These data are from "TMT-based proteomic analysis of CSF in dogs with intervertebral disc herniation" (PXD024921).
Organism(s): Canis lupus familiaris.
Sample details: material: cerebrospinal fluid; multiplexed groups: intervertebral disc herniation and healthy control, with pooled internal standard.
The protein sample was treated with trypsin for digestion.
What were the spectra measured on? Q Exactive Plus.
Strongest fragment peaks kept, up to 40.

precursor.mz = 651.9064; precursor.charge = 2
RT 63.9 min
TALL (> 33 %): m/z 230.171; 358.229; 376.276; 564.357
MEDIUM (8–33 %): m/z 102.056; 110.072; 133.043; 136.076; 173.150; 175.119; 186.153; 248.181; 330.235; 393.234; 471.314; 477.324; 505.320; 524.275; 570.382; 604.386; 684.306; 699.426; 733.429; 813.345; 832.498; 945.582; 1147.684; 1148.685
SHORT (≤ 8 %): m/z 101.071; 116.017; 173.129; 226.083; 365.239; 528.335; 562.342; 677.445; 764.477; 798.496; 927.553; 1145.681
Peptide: [TMT6plex]-QLVEVEK[TMT6plex]
Estimated confidence: 99%
Modified residues: a TMT 6/10/11-plex tag on the N-terminus and a TMT 6/10/11-plex tag on K7; Theoretical neutral mass: 1301.7960 Da; Share of listed intensity explained: 51%; Bonds covered: 6 of 6; Specificity: one end was not made by the enzyme; Stretches of unproven order: none
Labelled peaks: 376.28 [y1] | 505.32 [y2] | 604.39 [y3] | 733.43 [y4] | 832.50 [y5] | 945.58 [y6] | 358.23 [b1] | 471.31 [b2] | 570.38 [b3] | 699.43 [b4] | 798.50 [b5] | 330.24 [a1] | 101.07 [imm(Q)] | 102.06 [imm(E)] | 230.17 [tag ion]